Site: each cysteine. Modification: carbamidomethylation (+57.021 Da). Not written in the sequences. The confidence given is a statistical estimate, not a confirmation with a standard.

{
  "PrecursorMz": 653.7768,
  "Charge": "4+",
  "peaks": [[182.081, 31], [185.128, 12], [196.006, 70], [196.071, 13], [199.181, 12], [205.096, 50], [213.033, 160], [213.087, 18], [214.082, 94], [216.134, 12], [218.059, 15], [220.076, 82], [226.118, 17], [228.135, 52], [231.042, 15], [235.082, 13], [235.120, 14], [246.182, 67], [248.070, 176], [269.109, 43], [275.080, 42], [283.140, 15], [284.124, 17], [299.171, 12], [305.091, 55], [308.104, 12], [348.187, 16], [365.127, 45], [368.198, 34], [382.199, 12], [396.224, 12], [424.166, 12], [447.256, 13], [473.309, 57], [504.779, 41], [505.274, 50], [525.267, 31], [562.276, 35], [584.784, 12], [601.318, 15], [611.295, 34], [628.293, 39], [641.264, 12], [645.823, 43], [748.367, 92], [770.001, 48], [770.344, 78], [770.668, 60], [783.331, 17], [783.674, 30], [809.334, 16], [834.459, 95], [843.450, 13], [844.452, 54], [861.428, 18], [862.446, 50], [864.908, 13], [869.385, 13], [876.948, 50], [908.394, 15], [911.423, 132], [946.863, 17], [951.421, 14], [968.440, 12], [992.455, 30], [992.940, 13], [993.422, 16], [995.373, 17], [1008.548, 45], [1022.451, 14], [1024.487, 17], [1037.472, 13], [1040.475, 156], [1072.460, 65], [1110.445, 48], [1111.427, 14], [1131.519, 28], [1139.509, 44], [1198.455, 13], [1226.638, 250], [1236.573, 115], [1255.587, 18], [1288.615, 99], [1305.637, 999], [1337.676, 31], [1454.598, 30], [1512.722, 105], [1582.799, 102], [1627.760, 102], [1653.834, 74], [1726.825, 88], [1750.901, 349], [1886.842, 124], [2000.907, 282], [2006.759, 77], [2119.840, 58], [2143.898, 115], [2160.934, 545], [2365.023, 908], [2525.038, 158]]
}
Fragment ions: {"y2 +VK": 246.18, "y4 +NL": 473.31, "y6 +CD": 748.37, "y7 +Y": 911.42, "y8 +E": 1040.48, "y9(2+) +K": 584.78, "y10 +S": 1255.59, "y10(2+)": 628.29, "y12 +KE": 1512.72, "y13 +D": 1627.76, "y14 +V": 1726.83, "y15 +C": 1886.84, "y16 +N": 2000.91, "y17 +C": 2160.93, "y18(3+) +F": 770.00, "y19 +G": 2365.02, "y20 +C": 2525.04, "b2 +SC": 248.07, "b3 +G": 305.09, "y8-H2O": 1022.45, "y16-NH3(2+)": 992.46, "y17-NH3": 2143.90, "y17-NH3(2+)": 1072.46, "b16-H2O": 2006.76, "a2": 220.08, "int. GF": 205.10, "int. SK": 216.13, "int. CG": 218.06, "int. NL": 228.14, "int. CN": 275.08, "int. FC": 308.10, "int. CGF": 365.13}
What it could be: {"SCGFCNCVDKESKEYCDNLVK": 0.99}
Precursor error: -1.2 ppm; Intensity explained: 49%; Bonds covered: 16 of 20; Protein's organism: Nematostella vectensis; Order taken from the database: K10-E11, C16-D17, N18-L19, V20-K21

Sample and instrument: Sample organism: Nematostella vectensis. The protein sample was treated with trypsin for digestion. The experiment used Q Exactive as its mass spectrometer. Fragment m/z values are singly charged equivalents where a charge could be assigned, and as recorded otherwise.